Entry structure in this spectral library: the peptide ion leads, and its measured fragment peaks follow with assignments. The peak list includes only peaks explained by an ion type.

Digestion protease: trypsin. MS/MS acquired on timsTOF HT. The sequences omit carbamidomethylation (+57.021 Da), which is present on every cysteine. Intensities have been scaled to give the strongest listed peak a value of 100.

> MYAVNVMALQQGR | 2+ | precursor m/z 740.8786
267.114 22 a2
295.109 11 b2
366.149 68 b3
437.220 15 a4
465.219 26 b4
488.258 43 y4
500.261 9 y9-NH3²⁺
562.233 48 b5-NH3
579.256 23 b5
593.822 22 y11²⁺
601.338 55 y5
661.308 24 b6-NH3
672.380 100 y6
675.355 12 y12²⁺
678.327 46 b6
803.417 94 y7
902.493 68 y8
1016.528 89 y9
1115.599 44 y10
1186.625 14 y11
Est. probability: 99%

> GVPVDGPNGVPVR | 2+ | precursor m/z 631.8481
312.155 4 PVD internal
369.179 1 PVDG internal
371.240 7 y3
527.334 1 y5
545.286 3 y11-NH3²⁺
641.374 2 y6
736.362 2 b8
738.430 6 y7
795.449 12 y8
910.474 23 y9
991.518 1 y10-H2O
1009.547 5 y10
1088.589 4 b12
1089.568 2 y11-NH3
1106.598 100 y11
Est. probability: 99%

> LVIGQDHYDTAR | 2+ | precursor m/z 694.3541
347.207 2 y3
462.229 1 y4
625.294 2 y5
685.346 3 precursor-H2O²⁺
762.354 5 y6
877.385 4 y7
987.426 2 y8-H2O
1005.426 1 y8
1041.501 1 b9
1062.461 13 y9
1157.530 2 y10-H2O
1175.548 29 y10
1274.611 6 y11
1387.700 100 precursor
Est. probability: 99%